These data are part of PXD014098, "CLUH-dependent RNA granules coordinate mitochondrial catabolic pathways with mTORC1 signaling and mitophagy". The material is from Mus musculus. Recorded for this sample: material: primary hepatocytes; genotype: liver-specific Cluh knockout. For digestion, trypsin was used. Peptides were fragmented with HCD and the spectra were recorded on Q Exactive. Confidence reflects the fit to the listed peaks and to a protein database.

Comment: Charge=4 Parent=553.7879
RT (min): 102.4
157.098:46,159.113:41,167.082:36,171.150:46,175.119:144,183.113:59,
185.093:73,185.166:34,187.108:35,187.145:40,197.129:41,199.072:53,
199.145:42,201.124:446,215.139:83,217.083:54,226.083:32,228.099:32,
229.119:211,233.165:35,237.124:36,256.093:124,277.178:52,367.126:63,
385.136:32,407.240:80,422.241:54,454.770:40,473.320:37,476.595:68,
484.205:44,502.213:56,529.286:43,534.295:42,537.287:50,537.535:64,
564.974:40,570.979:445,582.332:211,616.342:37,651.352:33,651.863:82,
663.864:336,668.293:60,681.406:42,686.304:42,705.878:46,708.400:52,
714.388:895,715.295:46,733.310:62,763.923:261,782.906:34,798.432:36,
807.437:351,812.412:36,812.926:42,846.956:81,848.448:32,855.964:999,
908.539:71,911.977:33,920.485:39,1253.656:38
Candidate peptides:
1. VEGSEPSVTYYRLEEVAKR, probability 99%
Chemical formula: C97H154N26O33; Explained intensity: 75%; Order not fixed by the main ion series: V1-E2, G3-S4, Y11-E15, V16-K18
Ions assigned: int(PS-CO) at 157.098, int(SV-CO) at 159.113, int(PS-H2O) at 167.082, y1 at 175.119, int(PS) at 185.093, int(SV) at 187.108, int(SE-H2O) at 199.072, a2 at 201.124, int(SE) at 217.083, b2 at 229.119, y4 at 473.320, y11^3 at 476.595, b5-H2O at 484.205, b5 at 502.213, y14^3 at 570.979, y9^2 at 582.332, y10^2 at 663.864, b7-H2O at 668.293, b7 at 686.304, y11-NH3^2 at 705.878, y11^2 at 714.388, y12^2 at 763.923, y13-H2O^2 at 798.432, y13^2 at 807.437, y14-H2O^2 at 846.956, y14^2 at 855.964, y15-NH3^2 at 911.977, y15^2 at 920.485